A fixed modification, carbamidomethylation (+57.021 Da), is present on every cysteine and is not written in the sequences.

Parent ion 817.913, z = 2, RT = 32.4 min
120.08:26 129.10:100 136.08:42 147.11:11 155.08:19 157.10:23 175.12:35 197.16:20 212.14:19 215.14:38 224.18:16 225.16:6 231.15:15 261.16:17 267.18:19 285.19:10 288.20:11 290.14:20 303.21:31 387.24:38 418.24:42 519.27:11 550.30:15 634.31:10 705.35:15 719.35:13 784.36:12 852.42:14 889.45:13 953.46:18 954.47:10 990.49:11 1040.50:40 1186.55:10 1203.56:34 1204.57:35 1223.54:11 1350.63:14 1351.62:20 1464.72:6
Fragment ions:
- imm(F), 120.08
- y1-H2O, 129.10
- imm(Y), 136.08
- y1, 147.11
- b2-H2O, 267.18
- b2, 285.19
- y2, 303.21
- y3, 418.24
- y5, 634.31
- y6, 705.35
- y7, 852.42
- y8, 953.46
- y9, 1040.50
- y10, 1203.56
- y10 isotope, 1204.57
- y11, 1350.63
- y11 isotope, 1351.62
Rank 1: (carb)-KLFYSTFATDDRK (0.99)
Modifications: carbamylation on the N-terminus; Chemical formula: C74H111N19O23; Share of listed intensity explained: 55%; Backbone bonds with an ion: 10 of 12; Precursor neutral mass: 1633.811 Da

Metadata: The specimen is from Homo sapiens. Recorded for this sample: material: lung tissue; clinical group: lung squamous cell carcinoma tumor; method: label-free LC-MS/MS, Q Exactive, basic reversed-phase fractionation; fraction: bRPLC fraction 06. Cleaved with trypsin. Tandem mass spectra were obtained by HCD.